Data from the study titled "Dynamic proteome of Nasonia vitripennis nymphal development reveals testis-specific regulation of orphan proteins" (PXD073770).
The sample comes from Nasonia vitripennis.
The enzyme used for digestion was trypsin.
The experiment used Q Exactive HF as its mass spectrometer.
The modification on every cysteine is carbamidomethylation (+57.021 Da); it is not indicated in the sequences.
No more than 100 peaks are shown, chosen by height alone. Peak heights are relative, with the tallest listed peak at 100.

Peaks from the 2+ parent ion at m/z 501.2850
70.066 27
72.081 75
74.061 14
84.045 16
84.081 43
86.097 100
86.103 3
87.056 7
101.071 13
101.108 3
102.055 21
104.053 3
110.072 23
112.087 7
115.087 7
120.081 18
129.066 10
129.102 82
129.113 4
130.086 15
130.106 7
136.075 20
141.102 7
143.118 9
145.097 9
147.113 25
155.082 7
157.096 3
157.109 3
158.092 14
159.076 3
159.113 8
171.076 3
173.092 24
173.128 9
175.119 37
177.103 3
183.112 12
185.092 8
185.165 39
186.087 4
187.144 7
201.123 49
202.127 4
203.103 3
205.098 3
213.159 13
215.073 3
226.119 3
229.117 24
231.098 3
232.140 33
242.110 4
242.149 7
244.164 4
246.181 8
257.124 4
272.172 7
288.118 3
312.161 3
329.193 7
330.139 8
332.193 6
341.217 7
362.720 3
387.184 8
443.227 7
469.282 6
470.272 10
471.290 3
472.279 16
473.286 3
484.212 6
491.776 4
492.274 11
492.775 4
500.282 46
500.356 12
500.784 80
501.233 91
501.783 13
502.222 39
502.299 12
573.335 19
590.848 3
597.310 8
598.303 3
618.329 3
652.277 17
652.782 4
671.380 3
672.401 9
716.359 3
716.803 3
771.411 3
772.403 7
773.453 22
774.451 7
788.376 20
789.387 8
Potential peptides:
#1 VETVLQQGK [99%]
Elemental formula: C43H76N12O15 | Error: +0.1 ppm | Intensity explained: 40% | Backbone bonds with an ion: 5 of 8 | Protein: Microtubule-actin cross-linking factor 1 (A0A7M7Q4I4) | Protein positions: 7053-7061 | Protein's organism: Nasonia vitripennis | Stretches of unproven order: V1-E2, L5-Q6, Q7-G8
Peak assignments: Imm-V (72.081) | Imm-T (74.061) | Imm-E-H2O (84.045) | Imm-K-NH3 (84.081) | Imm-L/I (86.097) | Imm-Q (101.071) | Imm-K (101.108) | Imm-E (102.055) | y1-H2O (129.102) | y1-NH3 (130.086) | y1-H2O 13C (130.106) | y1 (147.113) | a2 (201.123) | a2 13C (202.127) | b2 (229.117) | y3 (332.193) | internal VLQ (341.217) | y4-NH3 (443.227) | p-H2O^2+ (492.274) | p-H2O^2+ 13C (492.775) | y5 (573.335) | y6 (672.401) | y7 (773.453) | y7 13C (774.451)